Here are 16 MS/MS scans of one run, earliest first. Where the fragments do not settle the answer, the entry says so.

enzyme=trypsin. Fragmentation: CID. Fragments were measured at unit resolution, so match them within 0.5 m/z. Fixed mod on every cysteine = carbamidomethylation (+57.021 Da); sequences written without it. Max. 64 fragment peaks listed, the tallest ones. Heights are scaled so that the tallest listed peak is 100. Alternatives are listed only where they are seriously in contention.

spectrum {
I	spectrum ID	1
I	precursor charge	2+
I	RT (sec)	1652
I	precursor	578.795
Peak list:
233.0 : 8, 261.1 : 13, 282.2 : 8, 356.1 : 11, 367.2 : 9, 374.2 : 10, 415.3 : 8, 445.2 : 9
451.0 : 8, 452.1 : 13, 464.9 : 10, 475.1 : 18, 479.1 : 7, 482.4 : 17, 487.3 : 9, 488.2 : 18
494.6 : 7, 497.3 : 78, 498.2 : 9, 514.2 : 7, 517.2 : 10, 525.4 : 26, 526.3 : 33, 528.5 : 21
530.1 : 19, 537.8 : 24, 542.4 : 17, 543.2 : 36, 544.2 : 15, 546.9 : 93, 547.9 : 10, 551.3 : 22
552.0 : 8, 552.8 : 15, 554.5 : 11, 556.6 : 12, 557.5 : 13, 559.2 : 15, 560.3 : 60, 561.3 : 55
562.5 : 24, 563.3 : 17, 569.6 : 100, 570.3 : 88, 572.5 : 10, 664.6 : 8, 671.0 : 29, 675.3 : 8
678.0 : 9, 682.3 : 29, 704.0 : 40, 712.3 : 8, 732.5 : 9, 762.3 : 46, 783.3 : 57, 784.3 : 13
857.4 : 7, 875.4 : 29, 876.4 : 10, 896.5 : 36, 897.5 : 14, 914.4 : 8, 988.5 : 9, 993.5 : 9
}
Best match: APIISDDSPNK
Probability: 99%
Monoisotopic mass: 1155.5772 Da
Matched intensity: 31%
Assignments: 261.1 = y2, 282.2 = b3, 367.2 = a4, 445.2 = y4, 482.4 = b5, 494.6 = y9^2+, 543.2 = y10^2+ or y5-NH3, 560.3 = y5, 569.6 = precursor-H2O^2+, 675.3 = y6, 712.3 = b7, 762.3 = y7, 857.4 = y8-H2O, 875.4 = y8, 876.4 = y8 isotope, 896.5 = b9, 897.5 = b9 isotope, 988.5 = y9, 993.5 = b10-NH3

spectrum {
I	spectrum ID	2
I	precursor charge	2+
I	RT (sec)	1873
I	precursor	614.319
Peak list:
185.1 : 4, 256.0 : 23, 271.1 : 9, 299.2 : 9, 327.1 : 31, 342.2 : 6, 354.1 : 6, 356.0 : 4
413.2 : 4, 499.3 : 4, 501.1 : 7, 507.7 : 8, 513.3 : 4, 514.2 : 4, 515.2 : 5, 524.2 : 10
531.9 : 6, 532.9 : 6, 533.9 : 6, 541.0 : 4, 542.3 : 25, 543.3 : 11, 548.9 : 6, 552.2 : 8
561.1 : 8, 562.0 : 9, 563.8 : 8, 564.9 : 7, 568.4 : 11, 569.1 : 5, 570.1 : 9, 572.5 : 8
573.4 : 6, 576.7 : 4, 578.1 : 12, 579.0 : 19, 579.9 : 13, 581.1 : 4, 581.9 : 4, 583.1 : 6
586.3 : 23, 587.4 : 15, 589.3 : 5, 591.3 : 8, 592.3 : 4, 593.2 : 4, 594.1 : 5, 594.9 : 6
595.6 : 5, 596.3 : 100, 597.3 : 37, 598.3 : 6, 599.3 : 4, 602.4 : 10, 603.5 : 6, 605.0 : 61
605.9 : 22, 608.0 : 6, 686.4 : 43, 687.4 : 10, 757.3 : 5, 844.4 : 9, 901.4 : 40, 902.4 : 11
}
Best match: AAAIGSAPDAEVR
Probability: 99%
Monoisotopic mass: 1226.6255 Da
Matched intensity: 36%
Assignments: 299.2 = a4, 327.1 = b4, 507.7 = y10^2+, 542.3 = b7, 543.3 = b7 isotope, 579.0 = y12^2+, 589.3 = y5, 605.0 = precursor-H2O^2+, 686.4 = y6, 687.4 = y6 isotope, 757.3 = y7, 844.4 = y8, 901.4 = y9, 902.4 = y9 isotope

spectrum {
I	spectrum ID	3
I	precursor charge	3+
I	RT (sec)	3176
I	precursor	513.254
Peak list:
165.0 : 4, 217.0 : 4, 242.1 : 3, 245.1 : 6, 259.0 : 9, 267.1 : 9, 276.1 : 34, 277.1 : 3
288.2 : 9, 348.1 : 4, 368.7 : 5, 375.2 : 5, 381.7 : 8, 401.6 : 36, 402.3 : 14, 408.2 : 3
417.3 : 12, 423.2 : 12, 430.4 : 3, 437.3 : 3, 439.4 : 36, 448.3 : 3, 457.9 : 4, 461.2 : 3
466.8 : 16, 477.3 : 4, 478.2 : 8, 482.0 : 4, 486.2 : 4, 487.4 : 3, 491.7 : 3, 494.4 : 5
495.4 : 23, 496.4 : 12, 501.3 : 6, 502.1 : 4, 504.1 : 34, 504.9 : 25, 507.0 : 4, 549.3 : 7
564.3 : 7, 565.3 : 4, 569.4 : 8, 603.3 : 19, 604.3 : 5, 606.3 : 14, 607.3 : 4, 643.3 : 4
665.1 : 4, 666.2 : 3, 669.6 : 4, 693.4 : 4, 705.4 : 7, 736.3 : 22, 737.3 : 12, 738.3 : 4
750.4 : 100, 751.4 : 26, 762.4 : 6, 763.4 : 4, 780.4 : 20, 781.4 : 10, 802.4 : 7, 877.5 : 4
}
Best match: RFDMDAPVGPFGTK
Probability: 90%
Monoisotopic mass: 1536.7395 Da
Matched intensity: 27%
Assignments: 276.1 = a2, 288.2 = y3-NH3, 401.6 = y8^2+, 417.3 = b7^2+, 437.3 = y9^2+, 466.8 = b8^2+, 549.3 = y5, 606.3 = y6, 607.3 = y6 isotope, 665.1 = b5, 705.4 = y7, 736.3 = b6, 737.3 = b6 isotope, 802.4 = y8

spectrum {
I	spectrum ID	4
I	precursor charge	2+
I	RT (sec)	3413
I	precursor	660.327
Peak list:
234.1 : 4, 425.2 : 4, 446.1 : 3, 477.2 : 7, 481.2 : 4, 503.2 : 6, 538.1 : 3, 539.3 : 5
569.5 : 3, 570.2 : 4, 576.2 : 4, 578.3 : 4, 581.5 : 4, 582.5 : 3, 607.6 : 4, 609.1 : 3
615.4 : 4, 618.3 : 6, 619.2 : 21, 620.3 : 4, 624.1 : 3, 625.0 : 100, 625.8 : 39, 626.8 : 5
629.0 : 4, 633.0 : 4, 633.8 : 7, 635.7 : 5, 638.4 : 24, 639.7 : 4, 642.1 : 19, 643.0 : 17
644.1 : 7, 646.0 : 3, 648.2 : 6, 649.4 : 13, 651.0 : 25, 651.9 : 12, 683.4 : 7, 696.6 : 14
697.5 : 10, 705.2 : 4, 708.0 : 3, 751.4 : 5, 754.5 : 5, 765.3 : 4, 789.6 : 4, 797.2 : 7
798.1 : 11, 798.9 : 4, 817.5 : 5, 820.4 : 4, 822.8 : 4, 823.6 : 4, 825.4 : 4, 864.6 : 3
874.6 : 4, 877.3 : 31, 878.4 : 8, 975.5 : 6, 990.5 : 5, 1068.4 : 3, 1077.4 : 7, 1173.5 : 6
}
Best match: ELSIGDEVGWSK
Probability: 99%
Monoisotopic mass: 1318.6405 Da
Matched intensity: 20%
Assignments: 234.1 = y2, 425.2 = b4-H2O, 477.2 = y4, 576.2 = y5, 615.4 = b6, 651.0 = precursor-H2O^2+, 705.2 = y6, 820.4 = y7, 825.4 = b8-H2O, 877.3 = y8, 878.4 = y8 isotope, 990.5 = y9, 1068.4 = b10-H2O, 1077.4 = y10

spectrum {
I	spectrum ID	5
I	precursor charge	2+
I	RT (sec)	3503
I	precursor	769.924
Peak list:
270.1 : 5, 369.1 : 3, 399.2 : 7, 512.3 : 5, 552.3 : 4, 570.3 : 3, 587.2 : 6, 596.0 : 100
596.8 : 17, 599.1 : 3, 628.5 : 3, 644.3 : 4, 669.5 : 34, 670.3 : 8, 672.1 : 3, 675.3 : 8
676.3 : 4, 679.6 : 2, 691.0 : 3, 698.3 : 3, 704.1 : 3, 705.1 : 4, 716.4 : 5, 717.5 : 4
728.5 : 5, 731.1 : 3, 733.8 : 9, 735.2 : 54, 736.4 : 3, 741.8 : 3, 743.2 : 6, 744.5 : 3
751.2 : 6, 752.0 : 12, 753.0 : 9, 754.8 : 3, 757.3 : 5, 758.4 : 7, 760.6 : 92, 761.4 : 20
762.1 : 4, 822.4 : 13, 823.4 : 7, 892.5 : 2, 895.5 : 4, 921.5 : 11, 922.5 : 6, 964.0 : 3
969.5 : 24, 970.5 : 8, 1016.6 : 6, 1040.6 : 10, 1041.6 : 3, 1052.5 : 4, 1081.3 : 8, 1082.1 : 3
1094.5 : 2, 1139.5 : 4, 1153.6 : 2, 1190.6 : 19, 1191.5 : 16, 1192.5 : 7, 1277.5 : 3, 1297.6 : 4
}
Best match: LQGSLAPLDPATLDK
Probability: 90%
Monoisotopic mass: 1537.8352 Da
Matched intensity: 25%
Assignments: 369.1 = b4-NH3, 552.3 = b6-H2O, 570.3 = b6, 644.3 = y6, 760.6 = precursor-H2O^2+, 895.5 = b9, 969.5 = y9, 970.5 = y9 isotope, 1040.6 = y10, 1041.6 = y10 isotope, 1153.6 = y11, 1297.6 = y13

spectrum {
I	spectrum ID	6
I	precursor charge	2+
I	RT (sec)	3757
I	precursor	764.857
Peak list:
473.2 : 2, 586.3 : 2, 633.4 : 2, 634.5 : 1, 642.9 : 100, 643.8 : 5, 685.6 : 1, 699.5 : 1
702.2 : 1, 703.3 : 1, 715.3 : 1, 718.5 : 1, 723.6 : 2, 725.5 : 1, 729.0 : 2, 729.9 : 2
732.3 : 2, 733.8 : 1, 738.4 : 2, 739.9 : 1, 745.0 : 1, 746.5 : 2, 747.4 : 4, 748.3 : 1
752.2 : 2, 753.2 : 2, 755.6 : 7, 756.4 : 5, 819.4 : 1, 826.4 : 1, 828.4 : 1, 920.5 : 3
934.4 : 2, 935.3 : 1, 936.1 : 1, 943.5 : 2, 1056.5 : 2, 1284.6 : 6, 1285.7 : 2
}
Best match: QFFGETGEVMDIR
Probability: 80%
Assignments: 633.4 = y5, 634.5 = y5 isotope, 920.5 = y8

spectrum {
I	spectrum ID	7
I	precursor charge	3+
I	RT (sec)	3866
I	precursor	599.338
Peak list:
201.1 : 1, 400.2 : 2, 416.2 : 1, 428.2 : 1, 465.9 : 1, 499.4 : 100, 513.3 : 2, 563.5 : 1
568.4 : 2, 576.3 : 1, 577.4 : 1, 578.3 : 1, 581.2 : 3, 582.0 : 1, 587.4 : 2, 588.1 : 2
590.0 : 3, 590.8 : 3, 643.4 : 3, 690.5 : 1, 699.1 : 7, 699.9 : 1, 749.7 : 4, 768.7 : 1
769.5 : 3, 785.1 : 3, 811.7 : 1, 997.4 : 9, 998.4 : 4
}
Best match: GGLATPVGGGVSSLNLQLR
Probability: 90%
Monoisotopic mass: 1794.9952 Da
Matched intensity: 10%
Assignments: 643.4 = y5, 699.1 = y14^2+, 749.7 = y15^2+, 785.1 = y16^2+

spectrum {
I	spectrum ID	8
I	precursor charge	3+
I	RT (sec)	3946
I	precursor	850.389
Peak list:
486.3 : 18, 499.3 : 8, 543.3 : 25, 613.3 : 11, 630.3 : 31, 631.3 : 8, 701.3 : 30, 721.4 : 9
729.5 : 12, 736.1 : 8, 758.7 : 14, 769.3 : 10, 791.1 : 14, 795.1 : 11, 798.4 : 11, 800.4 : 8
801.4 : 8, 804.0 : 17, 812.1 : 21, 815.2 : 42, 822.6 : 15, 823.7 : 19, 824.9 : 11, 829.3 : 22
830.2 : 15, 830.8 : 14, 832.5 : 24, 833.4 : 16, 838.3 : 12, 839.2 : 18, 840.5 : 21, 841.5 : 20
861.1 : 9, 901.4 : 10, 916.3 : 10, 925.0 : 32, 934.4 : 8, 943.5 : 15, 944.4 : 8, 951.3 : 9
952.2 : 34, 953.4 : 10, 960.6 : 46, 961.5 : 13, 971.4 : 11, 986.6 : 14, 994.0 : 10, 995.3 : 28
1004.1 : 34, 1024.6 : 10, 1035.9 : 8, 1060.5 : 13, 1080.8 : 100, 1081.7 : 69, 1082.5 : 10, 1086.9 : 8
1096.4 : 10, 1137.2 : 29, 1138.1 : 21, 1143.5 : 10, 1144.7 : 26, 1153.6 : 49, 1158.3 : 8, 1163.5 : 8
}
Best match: SFDTLNTWHDEFLNQASPSDPK
Probability: 90%
Monoisotopic mass: 2548.1506 Da
Matched intensity: 31%
Assignments: 543.3 = y5, 613.3 = y6-NH3, 630.3 = y6, 631.3 = y6 isotope, 701.3 = y7, 804.0 = b13^2+, 829.3 = y8, 830.2 = y8 isotope, 861.1 = b14^2+, 925.0 = b15^2+, 943.5 = y9, 944.4 = y9 isotope, 960.6 = b16^2+, 1004.1 = b17^2+, 1086.9 = b19-H2O^2+, 1153.6 = b20^2+, 1158.3 = y20^2+

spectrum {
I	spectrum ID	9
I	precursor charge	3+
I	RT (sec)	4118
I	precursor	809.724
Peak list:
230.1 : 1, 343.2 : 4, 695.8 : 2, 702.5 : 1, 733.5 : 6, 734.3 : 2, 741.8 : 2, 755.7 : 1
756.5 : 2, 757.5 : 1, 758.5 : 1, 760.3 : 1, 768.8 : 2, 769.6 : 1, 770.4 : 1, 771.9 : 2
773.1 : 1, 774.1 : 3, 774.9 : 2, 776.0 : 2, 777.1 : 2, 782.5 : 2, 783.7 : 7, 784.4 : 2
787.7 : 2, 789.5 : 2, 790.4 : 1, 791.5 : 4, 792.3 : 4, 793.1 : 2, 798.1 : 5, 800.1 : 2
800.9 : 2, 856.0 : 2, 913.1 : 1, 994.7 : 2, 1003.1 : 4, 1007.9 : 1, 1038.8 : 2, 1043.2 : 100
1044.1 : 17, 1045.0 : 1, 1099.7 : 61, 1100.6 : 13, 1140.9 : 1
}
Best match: TQLPYDYYFLDYCKPEAIK
Probability: 90%
Monoisotopic mass: 2426.1504 Da
Matched intensity: 63%
Assignments: 343.2 = b3, 733.5 = y17^3+, 774.1 = y12^2+, 994.7 = y15^2+, 1043.2 = y16^2+, 1099.7 = y17^2+

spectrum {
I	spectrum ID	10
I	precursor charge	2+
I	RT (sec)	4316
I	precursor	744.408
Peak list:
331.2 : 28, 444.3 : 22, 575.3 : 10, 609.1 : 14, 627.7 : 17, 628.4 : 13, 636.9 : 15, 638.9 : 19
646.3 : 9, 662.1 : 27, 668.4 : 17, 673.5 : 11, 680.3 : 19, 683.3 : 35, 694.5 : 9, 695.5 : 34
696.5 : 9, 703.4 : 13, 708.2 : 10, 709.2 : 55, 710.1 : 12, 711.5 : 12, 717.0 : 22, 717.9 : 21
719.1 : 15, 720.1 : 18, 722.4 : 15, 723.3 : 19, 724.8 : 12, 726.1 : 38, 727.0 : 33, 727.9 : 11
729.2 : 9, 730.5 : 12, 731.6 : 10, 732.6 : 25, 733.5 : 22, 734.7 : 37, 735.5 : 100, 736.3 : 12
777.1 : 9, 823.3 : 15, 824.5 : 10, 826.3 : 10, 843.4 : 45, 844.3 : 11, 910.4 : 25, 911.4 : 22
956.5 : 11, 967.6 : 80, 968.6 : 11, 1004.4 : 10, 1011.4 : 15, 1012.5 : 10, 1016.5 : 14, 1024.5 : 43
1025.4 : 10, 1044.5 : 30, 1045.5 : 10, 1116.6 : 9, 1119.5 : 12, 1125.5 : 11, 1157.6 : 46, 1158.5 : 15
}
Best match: AAILDGDVAAFLPSK
Probability: 99%
Monoisotopic mass: 1486.8031 Da
Matched intensity: 26%
Assignments: 331.2 = y3, 444.3 = y4, 673.5 = y13^2+, 709.2 = y14^2+, 735.5 = precursor-H2O^2+, 1004.4 = y10, 1044.5 = b11, 1045.5 = b11 isotope, 1119.5 = y11, 1157.6 = b12, 1158.5 = b12 isotope

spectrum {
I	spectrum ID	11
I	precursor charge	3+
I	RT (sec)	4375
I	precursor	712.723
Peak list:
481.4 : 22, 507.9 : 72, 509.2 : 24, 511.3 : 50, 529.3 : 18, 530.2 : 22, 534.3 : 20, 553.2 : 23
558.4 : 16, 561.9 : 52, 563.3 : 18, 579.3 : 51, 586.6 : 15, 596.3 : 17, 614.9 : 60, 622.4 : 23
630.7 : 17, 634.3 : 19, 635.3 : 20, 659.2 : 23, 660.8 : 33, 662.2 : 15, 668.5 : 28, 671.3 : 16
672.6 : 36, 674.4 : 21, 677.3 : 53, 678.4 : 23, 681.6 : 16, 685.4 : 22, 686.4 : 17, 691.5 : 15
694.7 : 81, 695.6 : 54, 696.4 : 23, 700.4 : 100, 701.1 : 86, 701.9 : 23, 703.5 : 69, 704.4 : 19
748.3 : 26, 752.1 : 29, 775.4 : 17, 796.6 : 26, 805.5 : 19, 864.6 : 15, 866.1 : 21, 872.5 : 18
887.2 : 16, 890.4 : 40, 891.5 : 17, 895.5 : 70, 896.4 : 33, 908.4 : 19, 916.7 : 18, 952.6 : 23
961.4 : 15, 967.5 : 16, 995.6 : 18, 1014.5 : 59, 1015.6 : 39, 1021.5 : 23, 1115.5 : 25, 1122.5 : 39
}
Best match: ELVNAPANVLTPAVLAEEASK
Probability: 90%
Monoisotopic mass: 2135.1474 Da
Matched intensity: 33%
Assignments: 507.9 = y10^2+, 509.2 = b5-H2O, 511.3 = b10^2+, 558.4 = y11^2+, 561.9 = b11^2+, 563.3 = y5, 614.9 = y12^2+, 634.3 = y6, 677.3 = b7-H2O, 678.4 = b7-H2O isotope, 752.1 = b15^2+, 805.5 = y16^2+, 908.4 = b9, 916.7 = b18^2+, 1014.5 = y10, 1015.6 = y10 isotope, 1021.5 = b10, 1115.5 = y11, 1122.5 = b11

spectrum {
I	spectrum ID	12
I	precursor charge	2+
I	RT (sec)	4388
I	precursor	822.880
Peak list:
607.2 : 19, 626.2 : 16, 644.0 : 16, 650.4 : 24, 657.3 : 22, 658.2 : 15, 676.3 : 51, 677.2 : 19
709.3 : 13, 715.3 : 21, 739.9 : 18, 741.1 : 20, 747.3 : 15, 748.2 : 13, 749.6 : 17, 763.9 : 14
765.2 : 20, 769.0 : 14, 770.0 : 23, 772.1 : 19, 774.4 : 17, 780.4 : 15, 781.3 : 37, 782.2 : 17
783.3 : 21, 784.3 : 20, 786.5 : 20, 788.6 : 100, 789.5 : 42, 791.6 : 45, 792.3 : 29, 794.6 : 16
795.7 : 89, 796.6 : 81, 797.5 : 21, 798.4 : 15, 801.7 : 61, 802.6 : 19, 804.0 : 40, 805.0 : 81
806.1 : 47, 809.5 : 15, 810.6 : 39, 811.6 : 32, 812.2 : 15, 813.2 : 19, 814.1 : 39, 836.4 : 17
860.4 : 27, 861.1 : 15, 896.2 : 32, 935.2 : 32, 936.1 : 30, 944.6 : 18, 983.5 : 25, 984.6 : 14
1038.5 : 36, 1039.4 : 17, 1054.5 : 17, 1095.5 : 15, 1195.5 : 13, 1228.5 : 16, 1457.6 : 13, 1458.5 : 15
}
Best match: EGTESSAFWFALDGK
Probability: 90%
Monoisotopic mass: 1643.7468 Da
Matched intensity: 11%
Assignments: 650.4 = y6, 809.5 = b8, 814.1 = precursor-H2O^2+, 836.4 = y7, 983.5 = y8, 984.6 = y8 isotope, 1054.5 = y9, 1195.5 = b11-H2O, 1228.5 = y11, 1458.5 = y13

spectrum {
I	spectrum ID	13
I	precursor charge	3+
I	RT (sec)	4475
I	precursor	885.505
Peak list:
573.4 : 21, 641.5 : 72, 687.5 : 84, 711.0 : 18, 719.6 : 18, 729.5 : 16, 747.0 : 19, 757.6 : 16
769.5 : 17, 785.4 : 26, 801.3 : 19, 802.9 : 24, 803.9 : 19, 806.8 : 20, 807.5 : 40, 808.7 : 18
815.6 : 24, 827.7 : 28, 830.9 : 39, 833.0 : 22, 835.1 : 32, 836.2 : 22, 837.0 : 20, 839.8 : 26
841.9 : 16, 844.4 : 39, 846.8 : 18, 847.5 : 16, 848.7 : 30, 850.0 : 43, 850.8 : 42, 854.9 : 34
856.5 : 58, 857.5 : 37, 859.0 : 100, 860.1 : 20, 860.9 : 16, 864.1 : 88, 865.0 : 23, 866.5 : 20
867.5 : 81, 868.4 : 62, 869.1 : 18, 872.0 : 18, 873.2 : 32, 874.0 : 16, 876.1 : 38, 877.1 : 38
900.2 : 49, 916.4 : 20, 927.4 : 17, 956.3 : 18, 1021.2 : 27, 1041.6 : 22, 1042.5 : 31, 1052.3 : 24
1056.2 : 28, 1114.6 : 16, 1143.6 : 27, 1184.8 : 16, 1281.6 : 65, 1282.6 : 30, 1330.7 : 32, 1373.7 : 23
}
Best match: LVRPPVVWVVVEPAADAPATAEVLR
Probability: 90%
Monoisotopic mass: 2653.4956 Da
Matched intensity: 29%
Assignments: 573.4 = b10^2+, 641.5 = y13^2+, 687.5 = b12^2+, 807.5 = b15^2+, 854.9 = y17^2+, 856.5 = y8, 857.5 = y8 isotope, 900.2 = b17^2+, 927.4 = y9, 1042.5 = y10, 1143.6 = y22^2+, 1281.6 = y13, 1282.6 = y13 isotope, 1373.7 = b12

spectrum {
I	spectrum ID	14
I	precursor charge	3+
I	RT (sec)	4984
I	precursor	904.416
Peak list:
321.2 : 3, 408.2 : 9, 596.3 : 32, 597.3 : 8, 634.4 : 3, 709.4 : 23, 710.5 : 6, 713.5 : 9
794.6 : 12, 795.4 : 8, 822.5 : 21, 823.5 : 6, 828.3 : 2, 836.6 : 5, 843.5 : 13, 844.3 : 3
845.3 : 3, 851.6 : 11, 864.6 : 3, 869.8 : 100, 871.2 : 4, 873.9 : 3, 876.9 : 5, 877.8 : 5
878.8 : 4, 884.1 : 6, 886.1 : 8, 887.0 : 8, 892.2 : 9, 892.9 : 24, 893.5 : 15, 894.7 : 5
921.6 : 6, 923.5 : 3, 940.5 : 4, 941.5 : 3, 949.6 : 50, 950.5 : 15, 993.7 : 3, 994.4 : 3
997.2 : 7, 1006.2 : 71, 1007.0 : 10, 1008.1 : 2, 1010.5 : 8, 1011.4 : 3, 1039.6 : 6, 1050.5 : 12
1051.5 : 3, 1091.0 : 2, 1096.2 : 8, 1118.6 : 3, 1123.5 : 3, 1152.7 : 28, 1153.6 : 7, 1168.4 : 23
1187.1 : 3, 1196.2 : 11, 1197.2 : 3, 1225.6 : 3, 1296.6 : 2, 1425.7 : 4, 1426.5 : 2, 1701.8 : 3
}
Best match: VPGLEDDNGQEAAEYLSECLLSSSK
Probability: 90%
Monoisotopic mass: 2710.2280 Da
Matched intensity: 25%
Assignments: 321.2 = y3, 408.2 = y4, 634.4 = y6, 713.5 = b14^2+, 794.6 = y7 or b15^2+, 822.5 = b8-H2O, 823.5 = b8-H2O isotope, 851.6 = b16^2+, 886.1 = b17-H2O^2+, 923.5 = y8, 993.7 = y18^2+, 1010.5 = y9, 1011.4 = y9 isotope, 1039.6 = b19^2+, 1096.2 = b20^2+, 1123.5 = y10, 1152.7 = b21^2+, 1187.1 = b22-H2O^2+, 1196.2 = b22^2+, 1225.6 = b12, 1296.6 = b13, 1425.7 = b14, 1426.5 = b14 isotope, 1701.8 = b16

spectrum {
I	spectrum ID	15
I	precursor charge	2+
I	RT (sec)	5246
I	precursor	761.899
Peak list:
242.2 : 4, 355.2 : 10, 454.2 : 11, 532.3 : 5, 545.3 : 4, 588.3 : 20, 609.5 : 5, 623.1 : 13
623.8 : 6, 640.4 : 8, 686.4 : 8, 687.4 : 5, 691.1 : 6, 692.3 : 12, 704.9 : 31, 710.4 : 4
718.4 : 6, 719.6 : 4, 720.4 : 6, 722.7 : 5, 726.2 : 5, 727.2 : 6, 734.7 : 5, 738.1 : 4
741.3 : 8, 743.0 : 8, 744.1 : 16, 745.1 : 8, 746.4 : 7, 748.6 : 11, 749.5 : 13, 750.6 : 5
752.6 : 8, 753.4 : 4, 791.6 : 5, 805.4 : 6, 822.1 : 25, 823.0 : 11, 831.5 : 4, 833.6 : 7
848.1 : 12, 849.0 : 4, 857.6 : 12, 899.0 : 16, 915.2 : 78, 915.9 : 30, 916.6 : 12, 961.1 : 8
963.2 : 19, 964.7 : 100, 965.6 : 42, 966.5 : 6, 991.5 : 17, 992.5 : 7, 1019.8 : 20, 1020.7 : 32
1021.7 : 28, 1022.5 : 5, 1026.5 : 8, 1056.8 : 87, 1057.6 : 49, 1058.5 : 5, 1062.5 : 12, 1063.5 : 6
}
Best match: ELAFAGELFDALAR
Probability: 90%
Monoisotopic mass: 1521.7827 Da
Matched intensity: 8%
Assignments: 532.3 = b5, 545.3 = y5, 692.3 = y6, 718.4 = b7, 805.4 = y7, 831.5 = b8, 991.5 = y9, 992.5 = y9 isotope, 1062.5 = y10, 1063.5 = y10 isotope

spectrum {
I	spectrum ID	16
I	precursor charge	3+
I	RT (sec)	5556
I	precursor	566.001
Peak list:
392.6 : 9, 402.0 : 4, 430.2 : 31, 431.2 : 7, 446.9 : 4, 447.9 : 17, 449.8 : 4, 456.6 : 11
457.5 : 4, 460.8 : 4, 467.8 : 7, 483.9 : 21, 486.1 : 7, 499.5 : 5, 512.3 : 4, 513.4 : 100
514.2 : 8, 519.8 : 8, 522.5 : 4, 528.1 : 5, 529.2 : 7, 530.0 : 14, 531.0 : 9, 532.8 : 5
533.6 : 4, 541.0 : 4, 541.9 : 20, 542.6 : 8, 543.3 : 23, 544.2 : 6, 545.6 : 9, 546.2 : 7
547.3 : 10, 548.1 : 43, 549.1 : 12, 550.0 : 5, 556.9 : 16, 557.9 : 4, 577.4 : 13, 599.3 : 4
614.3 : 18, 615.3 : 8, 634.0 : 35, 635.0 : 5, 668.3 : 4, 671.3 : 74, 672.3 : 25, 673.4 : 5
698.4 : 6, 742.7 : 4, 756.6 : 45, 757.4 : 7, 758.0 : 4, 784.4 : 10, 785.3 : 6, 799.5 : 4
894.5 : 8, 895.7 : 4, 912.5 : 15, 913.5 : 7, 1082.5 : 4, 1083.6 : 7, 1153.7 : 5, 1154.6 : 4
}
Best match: AIVDSIVTLIGAIPDAK
Probability: 99%
Monoisotopic mass: 1694.9818 Da
Matched intensity: 65%
Assignments: 392.6 = y8^2+, 430.2 = y4, 431.2 = y4 isotope, 447.9 = b9-H2O^2+, 456.6 = b9^2+, 513.4 = b10^2+, 541.9 = b11^2+, 543.3 = y5, 544.2 = y5 isotope, 577.4 = b12^2+, 599.3 = b6, 614.3 = y6, 615.3 = y6 isotope, 634.0 = b13^2+, 671.3 = y7, 672.3 = y7 isotope, 698.4 = b7, 756.6 = y15^2+, 784.4 = y8, 785.3 = y8 isotope, 799.5 = b8, 894.5 = b9-H2O, 895.7 = b9-H2O isotope, 912.5 = b9, 913.5 = b9 isotope, 1082.5 = b11, 1153.7 = b12, 1154.6 = b12 isotope